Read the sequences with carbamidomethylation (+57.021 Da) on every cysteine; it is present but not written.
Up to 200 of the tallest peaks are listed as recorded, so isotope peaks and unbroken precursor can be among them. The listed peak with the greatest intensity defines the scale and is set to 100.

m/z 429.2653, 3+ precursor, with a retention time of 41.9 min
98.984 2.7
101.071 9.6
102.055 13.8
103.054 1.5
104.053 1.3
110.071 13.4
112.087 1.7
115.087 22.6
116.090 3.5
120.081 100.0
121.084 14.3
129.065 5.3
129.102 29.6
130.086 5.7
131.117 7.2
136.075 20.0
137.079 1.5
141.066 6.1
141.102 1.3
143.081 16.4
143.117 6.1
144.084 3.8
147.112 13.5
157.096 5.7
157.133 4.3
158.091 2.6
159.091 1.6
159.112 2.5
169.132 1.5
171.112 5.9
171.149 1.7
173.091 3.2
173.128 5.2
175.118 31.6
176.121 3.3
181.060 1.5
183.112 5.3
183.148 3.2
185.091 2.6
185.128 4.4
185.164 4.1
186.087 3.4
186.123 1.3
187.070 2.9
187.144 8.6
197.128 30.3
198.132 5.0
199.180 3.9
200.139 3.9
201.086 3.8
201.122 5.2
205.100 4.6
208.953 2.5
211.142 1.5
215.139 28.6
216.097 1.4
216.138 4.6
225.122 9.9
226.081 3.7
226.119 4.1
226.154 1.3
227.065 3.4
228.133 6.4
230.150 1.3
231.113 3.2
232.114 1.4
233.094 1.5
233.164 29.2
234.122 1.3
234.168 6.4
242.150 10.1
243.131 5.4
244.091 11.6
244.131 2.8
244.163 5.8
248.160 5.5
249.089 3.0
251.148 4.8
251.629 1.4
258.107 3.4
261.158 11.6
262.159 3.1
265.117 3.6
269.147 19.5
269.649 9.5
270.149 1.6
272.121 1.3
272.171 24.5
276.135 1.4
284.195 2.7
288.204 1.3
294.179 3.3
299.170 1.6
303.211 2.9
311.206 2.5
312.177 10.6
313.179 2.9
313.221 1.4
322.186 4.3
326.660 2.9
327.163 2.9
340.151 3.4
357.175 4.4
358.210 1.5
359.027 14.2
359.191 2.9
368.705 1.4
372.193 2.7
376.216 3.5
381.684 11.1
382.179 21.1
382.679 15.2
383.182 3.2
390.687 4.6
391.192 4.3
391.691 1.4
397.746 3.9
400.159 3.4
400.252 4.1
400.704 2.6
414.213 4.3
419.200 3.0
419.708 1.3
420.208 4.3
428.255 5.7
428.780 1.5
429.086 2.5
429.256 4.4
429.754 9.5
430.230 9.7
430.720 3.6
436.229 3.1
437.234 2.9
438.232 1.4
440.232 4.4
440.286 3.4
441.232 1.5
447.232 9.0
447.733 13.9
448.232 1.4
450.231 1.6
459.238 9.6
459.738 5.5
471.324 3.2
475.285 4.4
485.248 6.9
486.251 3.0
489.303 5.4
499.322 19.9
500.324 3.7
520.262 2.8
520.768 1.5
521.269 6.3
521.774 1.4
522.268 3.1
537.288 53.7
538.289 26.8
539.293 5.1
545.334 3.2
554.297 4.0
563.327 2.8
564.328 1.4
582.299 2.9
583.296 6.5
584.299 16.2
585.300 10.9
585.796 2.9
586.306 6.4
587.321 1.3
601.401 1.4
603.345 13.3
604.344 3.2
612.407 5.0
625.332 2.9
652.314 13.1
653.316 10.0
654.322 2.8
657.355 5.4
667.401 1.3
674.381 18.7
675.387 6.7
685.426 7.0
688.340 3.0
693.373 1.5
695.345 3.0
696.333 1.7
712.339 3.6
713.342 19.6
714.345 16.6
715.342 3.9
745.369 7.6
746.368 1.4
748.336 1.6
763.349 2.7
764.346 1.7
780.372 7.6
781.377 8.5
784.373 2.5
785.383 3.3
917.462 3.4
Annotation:
imm. Q	101.071
y1-H2O	129.102
y1-NH3	130.086
y1	147.112
y2-H2O	230.150
y2	248.160
b3-H2O	311.206
y3-H2O	358.210
y3-NH3	359.191
y3	376.216
b4	400.252
a5	471.324
y4	489.303
b5	499.322
b5 isotope	500.324
y5	603.345
y5 isotope	604.344
b6	612.407
y6-NH3	657.355
y6	674.381
y6 isotope	675.387
ID: SKLAVIANLQTK
Chance of being right: 90%
Alternative assignments: n/a
Modifications: none
Calculated mass: 1284.7765 Da
Precursor mass error: -1.9 ppm
Bonds covered: 8 of 11
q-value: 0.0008
Order not fixed by the main ion series: S1-A4
Another precursor seems to contribute: ELFLQDPQHR, 3+, precursor 428.22. Ions: y1 175.118, b2 243.131, y2 312.177, y3 440.232, y4 537.288, y5 652.314, b6 746.368, y6 780.372

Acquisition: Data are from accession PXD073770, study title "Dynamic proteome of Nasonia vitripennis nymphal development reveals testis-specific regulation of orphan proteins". Source species: Nasonia vitripennis. Digest: trypsin. Instrument of acquisition: Q Exactive HF.